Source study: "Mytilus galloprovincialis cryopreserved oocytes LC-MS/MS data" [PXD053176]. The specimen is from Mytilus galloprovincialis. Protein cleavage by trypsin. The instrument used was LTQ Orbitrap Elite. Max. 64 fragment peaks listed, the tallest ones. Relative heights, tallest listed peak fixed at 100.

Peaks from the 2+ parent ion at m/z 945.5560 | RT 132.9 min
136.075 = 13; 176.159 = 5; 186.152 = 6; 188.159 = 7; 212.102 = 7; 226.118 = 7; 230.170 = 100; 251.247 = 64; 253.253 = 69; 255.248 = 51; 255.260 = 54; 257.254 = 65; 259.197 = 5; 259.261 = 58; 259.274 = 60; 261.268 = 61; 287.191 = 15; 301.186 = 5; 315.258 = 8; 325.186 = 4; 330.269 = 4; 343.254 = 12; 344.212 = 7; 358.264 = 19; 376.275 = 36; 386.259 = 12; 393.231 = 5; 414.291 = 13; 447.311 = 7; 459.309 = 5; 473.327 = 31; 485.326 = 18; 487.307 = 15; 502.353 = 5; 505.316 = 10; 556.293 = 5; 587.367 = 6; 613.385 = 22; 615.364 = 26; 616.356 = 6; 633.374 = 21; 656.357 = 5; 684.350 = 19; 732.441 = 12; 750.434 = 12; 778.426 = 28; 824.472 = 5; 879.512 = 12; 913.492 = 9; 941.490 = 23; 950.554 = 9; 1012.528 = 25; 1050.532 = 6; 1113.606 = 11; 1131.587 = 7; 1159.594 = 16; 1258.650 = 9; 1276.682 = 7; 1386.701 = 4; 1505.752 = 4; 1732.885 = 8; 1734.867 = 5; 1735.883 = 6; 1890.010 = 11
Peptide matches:
- (tmt)-LAAQPNIYETIAK(tmt) | 90%
PTMs: a TMT 6/10/11-plex tag on the N-terminus and a TMT 6/10/11-plex tag on K13
Formula: C81[13C]8H146N18[15N]2O24
Bond coverage: 7 of 12
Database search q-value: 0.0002
Measured neutral mass: 1889.097 Da
Order not shown by the fragments: P5-N6, I7-I11
Fragment annotation:
136.08	imm(Y)
230.17	cleaved tag
315.26	a1
343.25	b1
358.26	y1-H2O
376.28	y1
414.29	b2
447.31	y2
485.33	b3
613.39	b4
824.47	b6
Likely interfering peptide: (tmt)-GVTQYYAFVQEK(tmt) [z=2] - b2 386.26, b3 487.31, y2 505.32, b4 615.36, y3 633.37, y4 732.44, b5 778.43, y5 879.51, b6 941.49, y6 950.55, b7 1012.53, y7 1113.61, b8 1159.59, y8 1276.68